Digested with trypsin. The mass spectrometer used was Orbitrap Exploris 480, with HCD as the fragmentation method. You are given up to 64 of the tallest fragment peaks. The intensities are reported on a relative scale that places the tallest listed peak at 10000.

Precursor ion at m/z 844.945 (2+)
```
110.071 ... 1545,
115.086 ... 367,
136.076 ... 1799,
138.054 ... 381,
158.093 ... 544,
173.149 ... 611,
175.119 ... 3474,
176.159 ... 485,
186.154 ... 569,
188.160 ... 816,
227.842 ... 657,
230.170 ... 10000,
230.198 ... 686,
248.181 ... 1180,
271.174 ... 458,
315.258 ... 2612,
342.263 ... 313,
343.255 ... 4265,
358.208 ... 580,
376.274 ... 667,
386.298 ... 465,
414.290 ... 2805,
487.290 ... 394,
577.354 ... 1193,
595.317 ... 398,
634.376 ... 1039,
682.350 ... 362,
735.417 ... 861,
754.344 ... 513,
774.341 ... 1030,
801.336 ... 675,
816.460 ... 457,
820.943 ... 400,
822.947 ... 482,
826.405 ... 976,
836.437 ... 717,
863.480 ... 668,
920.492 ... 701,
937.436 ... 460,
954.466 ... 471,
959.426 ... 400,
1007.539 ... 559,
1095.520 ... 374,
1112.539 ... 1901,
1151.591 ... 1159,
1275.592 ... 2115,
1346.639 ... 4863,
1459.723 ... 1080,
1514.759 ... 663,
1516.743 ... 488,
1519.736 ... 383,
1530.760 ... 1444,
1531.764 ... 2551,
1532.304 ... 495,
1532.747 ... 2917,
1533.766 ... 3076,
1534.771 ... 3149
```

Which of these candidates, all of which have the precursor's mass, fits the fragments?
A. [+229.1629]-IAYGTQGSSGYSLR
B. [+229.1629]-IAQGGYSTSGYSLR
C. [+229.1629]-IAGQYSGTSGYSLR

Option A, [+229.1629]-IAYGTQGSSGYSLR. Count the b and y ions that match: 18 for A, 10 for B and 10 for C.

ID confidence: 0.99
Fragment matches: whole tag at 230.170, y13+ at 1346.639, b1+ at 343.255, y1+ at 175.119, b2+ at 414.290, a1+ at 315.258, y12+ at 1275.592, y11+ at 1112.539, Imm-Y at 136.076, b3+ at 577.354, b10+ at 1151.591, b4+ at 634.376, y8+ at 826.405, b5+ at 735.417, precursor-NH3++ at 836.437, b7+ at 920.492, b6+ at 863.480, b13+ at 1514.759, y3-NH3+ at 358.208, b8+ at 1007.539, y1-NH3+ at 158.093, y9+ at 954.466, a2+ at 386.298, y9-NH3+ at 937.436, y2-NH3+ at 271.174, y5+ at 595.317, y11-NH3+ at 1095.520, y6+ at 682.350